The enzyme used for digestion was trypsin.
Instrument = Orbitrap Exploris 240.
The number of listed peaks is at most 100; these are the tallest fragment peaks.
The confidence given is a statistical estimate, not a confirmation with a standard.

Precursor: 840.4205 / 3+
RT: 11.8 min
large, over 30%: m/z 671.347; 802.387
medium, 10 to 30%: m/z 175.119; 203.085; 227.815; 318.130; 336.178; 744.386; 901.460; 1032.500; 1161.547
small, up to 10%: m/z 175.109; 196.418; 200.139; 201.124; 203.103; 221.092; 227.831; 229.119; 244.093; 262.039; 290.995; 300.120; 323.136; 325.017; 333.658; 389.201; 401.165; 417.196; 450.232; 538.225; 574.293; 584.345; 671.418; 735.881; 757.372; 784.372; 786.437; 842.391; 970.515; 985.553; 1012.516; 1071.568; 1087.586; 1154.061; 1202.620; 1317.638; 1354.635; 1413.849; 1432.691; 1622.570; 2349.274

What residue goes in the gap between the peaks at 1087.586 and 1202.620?
Gap: 115.034 | Match: aspartate (D) | Residue mass: 115.027

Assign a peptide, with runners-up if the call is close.
TTDVTGSIKLADGVEMVMPGENVR, probability 0.99

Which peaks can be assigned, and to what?
a2 175.109 | y1 175.119 | internal-VT 201.124 | b2 203.103 | internal-VE 229.119 | internal-EN 244.093 | b3-H2O 300.120 | b3 318.130 | y6++ 336.178 | a4 389.201 | internal-DGVE 401.165 | b4 417.196 | y5 574.293 | y6 671.347 | b15-NH3++ 735.881 | b15++ 744.386 | b8-H2O 757.372 | y7-H2O 784.372 | y7 802.387 | y8 901.460 | y9 1032.500 | b11 1087.586 | y10 1161.547 | b12 1202.620 | y12 1317.638

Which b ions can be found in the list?
b2, b3, b4, b11, b12 and b15.

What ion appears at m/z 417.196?
What appears at m/z 417.196 is b4, namely the first 4 residues (TTDV), charge 1+.